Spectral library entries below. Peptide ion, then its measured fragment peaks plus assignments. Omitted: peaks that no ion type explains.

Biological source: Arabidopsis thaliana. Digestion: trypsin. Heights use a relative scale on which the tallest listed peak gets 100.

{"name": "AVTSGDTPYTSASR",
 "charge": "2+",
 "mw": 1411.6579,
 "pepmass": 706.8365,
 "MZ": [143.118,161.091,171.076,171.112,175.119,189.086,201.123,217.082,254.149,260.087,272.161,274.102,333.186,341.180,361.132,391.195,420.220,521.269,562.751,612.775,614.277,632.287,684.327,781.381,882.431,997.459,1054.478,1141.507,1224.555,1242.557],
 "h": [20,2,7,20,4,7,2,1,2,2,5,1,1,2,10,3,7,9,2,2,2,2,8,100,42,16,39,50,6,47],
 "ion": ["a2","internal TS-28","internal TS-18","b2","y1","internal TS","internal VT","internal DT","b3-18","internal SGD","b3","internal GDT","y3","b4-18","internal TSGD","y7^2","y4","y5","y11-17^2","y12-18^2","b7-18","b7","y6","y7","y8","y9","y10","y11","y12-18","y12"]}
Estimated confidence: 99%

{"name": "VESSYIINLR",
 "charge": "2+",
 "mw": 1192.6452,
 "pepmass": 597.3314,
 "MZ": [158.092,175.119,201.123,217.082,229.118,298.141,402.246,515.330,628.414,878.511,965.546,1094.579],
 "h": [6,16,33,10,34,9,10,35,23,12,100,9],
 "ion": ["y1-17","y1","a2","internal ES","b2","b3-18","y3","y4","y5","y7","y8","y9"]}
Estimated confidence: 99%

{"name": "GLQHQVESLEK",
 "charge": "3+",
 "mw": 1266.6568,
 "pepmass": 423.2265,
 "MZ": [143.118,147.114,171.113,173.128,183.114,201.124,217.082,258.144,266.124,276.156,379.206,389.239,476.280,485.256,540.276,587.307,605.311,663.365,704.384,815.420,832.442],
 "h": [100,22,18,46,4,30,6,26,18,16,8,10,30,15,77,13,25,9,26,15,30],
 "ion": ["a2","y1","b2","internal SL-28","internal SL-18","internal SL","internal ES","y2-18","internal QH","y2","internal LQH","y3","y4","y8^2","y9-18^2","y5-18","y5","b6","y6","y7-17","y7"]}
Estimated confidence: 99%